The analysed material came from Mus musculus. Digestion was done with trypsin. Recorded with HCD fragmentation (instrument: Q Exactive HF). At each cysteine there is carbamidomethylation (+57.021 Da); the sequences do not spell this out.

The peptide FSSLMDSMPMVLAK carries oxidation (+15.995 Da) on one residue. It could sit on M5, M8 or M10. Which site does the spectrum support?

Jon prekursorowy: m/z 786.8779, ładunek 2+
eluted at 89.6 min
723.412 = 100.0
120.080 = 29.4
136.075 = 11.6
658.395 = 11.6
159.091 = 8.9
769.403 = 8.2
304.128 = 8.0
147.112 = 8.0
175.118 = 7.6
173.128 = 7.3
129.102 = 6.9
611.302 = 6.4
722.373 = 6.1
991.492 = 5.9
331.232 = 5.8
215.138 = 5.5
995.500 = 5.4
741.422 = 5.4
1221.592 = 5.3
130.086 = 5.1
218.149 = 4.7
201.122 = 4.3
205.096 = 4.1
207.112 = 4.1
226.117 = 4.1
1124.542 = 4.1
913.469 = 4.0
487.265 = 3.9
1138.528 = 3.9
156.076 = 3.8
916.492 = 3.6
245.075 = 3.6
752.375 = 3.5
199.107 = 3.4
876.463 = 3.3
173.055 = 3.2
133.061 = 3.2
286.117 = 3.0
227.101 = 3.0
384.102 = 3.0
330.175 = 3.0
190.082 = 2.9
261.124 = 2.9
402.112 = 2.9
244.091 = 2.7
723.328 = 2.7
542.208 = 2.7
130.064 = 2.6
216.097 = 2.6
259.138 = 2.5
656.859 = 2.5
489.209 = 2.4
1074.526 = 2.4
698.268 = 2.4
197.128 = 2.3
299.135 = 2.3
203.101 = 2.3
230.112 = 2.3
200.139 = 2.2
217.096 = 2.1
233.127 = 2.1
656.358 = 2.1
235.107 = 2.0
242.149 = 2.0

The site of modification is M5; the peptide is FSSLM(+15.99)DSMPMVLAK. The observation of y_8+ at 876.463 and y_9+ at 991.492 is consistent with M5 and inconsistent with M8. Modification at M5 explains y_6+ at 658.395, y_8+ at 876.463 and y_9+ at 991.492; modification at M10 does not.

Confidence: 0.99
Identified fragments: 120.080 (Imm-F); 129.102 (y_1-H2O+); 130.086 (y_1-NH3+); 147.112 (y_1+); 200.139 (y_2-H2O+); 201.122 (y_2-NH3+); 207.112 (a_2+); 217.096 (b_2-H2O+); 218.149 (y_2+); 235.107 (b_2+); 304.128 (b_3-H2O+); 331.232 (y_3+); 658.395 (y_6+); 876.463 (y_8+); 991.492 (y_9+); 1074.526 (y_10-CH4SO+); 1138.528 (y_10+)